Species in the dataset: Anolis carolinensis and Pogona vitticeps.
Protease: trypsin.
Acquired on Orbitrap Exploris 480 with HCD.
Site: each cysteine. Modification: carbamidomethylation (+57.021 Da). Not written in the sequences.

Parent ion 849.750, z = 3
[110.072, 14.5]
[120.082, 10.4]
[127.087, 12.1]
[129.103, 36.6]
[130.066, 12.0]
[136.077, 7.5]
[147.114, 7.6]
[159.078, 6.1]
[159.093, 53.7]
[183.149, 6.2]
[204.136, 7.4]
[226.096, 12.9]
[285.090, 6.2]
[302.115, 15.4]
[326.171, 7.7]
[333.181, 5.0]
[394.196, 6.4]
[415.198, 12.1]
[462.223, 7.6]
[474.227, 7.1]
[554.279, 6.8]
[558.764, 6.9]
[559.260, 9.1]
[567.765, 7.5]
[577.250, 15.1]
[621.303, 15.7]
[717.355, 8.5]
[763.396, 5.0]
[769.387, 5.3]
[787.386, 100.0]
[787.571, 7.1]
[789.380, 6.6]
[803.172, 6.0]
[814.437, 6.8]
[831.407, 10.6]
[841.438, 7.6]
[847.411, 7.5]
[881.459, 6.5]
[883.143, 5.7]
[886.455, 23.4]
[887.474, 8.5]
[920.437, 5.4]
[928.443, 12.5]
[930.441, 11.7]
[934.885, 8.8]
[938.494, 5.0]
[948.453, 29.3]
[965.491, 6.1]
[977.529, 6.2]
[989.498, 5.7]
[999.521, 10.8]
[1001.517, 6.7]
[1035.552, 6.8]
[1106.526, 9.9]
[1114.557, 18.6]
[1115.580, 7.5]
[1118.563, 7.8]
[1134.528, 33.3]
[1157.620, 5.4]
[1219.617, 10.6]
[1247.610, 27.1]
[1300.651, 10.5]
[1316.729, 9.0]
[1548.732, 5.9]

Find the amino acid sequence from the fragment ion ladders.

The precursor sits at m/z 849.750 with charge 3+, so the neutral mass is 2546.228 Da.

For the y series, read from the C-terminus and start from water plus a proton (19.018):
y1 147.114: +128.096 = K
y2 204.136: +57.022 = G
y3 333.181: +129.045 = E
y4 462.223: +129.042 = E
y5 577.250: +115.027 = D
y7 787.386: +210.136 = tentatively L/I + P, order unknown
y8 886.455: +99.069 = V
y10 1114.557: +228.102 = tentatively D + L/I, or E + V, or M + P, or N + N, order unknown
y11 1300.651: +186.094 = W
Interval from the last y ion to the full peptide (MH+): 1246.58 = unidentified residues

b series read N-terminus first; origin at a proton (1.007):
b ion 474.227: +473.220 = unidentified residues
b ion 621.303: +147.076 = F
b ion 847.411: +226.108 = tentatively E + P, order unknown
b ion 948.453: +101.042 = T
b ion 1134.528: +186.075 = W
b ion 1247.610: +113.082 = L/I
b ion 1548.732: +301.122 = tentatively D + W, order unknown

Across the two ladders, b 1548.732 to the complement of y 1114.557: 115.05 = D
Across the two ladders, b 1548.732 to the complement of y 886.455: 113.06 = L/I

Together the steps give <gap 473.220>F<gap 226.108>TWLWDLV<gap 210.136>DEEGK, with each open stretch written as its mass. L = Leu or Ile.

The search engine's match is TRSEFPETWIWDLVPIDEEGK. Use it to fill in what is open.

TRSE accounts for the 473.220 gap (calc. 473.223).
PE accounts for the 226.108 gap (calc. 226.095).
PI accounts for the 210.136 gap (calc. 210.137).
The peptide's calculated mass is 2546.233 Da.

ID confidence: 0.90
Annotation: 147.114 (y_1) | 204.136 (y_2) | 333.181 (y_3) | 462.223 (y_4) | 577.250 (y_5) | 787.386 (y_7) | 394.196 (y_7^2+) | 886.455 (y_8) | 1114.557 (y_10) | 1300.651 (y_11) | 474.227 (b_4) | 621.303 (b_5) | 847.411 (b_7) | 948.453 (b_8) | 1134.528 (b_9) | 567.765 (b_9^2+) | 1247.610 (b_10) | 717.355 (b_11^2+) | 1548.732 (b_12) | 831.407 (b_13^2+) | 129.103 (y_1-18) | 769.387 (y_7-18) | 415.198 (b_7-18^2+) | 930.441 (b_8-18) | 558.764 (b_9-18^2+) | 559.260 (b_9-17^2+) | 1106.526 (a_9) | 1219.617 (a_10) | 302.115 (int. WD) | 326.171 (int. PID) | 120.082 (immonium F) | 159.093 (immonium W)